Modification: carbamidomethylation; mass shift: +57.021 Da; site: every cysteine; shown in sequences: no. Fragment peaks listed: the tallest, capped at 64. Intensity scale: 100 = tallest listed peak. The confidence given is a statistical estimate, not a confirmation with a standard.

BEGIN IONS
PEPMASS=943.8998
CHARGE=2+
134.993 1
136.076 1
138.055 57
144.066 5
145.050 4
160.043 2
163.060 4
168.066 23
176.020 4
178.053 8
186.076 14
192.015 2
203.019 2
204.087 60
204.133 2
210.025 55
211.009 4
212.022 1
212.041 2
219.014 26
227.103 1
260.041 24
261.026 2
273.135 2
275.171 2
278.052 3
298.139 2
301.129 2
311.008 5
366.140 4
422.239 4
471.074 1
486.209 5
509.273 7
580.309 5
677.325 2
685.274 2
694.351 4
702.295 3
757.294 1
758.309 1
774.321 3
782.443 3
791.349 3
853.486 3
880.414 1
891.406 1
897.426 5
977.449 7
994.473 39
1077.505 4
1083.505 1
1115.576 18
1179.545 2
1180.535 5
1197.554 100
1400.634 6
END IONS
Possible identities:
1. NWN(+892.32)ASFAGK (90%)
Formula: C79H119N15O38
Theoretical neutral mass: 1885.7840 Da
Mass error: +0.5 ppm
Matched intensity: 63%
Bond coverage: 6 of 8
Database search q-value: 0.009
From protein: Carboxypeptidase A4 (CPA4, Q9UI42)
Protein's organism: Homo sapiens
Observed mass: 1885.785 Da
Order not fixed by the main ion series: N1-W2, G8-K9
Fragment annotation: 138.055 -> ox HexNAc fragment, 144.066 -> ox HexNAc fragment, 168.066 -> ox HexNAc-2H2O, 186.076 -> ox HexNAc-H2O, 204.087 -> ox HexNAc, 204.133 -> y2, 273.135 -> a2, 275.171 -> y3, 301.129 -> b2, 366.140 -> ox HexHexNAc, 422.239 -> y4, 486.209 -> b4, 509.273 -> y5, 580.309 -> y6, 677.325 -> y7-NH3, 694.351 -> y7, 702.295 -> b6-H2O, 774.321 -> b7-NH3, 791.349 -> b7, 994.473 -> Y0, 1197.554 -> Y1, 1400.634 -> Y2

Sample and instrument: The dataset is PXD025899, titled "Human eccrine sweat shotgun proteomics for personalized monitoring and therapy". Species of origin: Homo sapiens. Experimental condition: material: eccrine sweat; clinical group: healthy. Protease: trypsin. Run on Q Exactive Plus. Charge deconvolution was applied to those fragments whose charge was readable.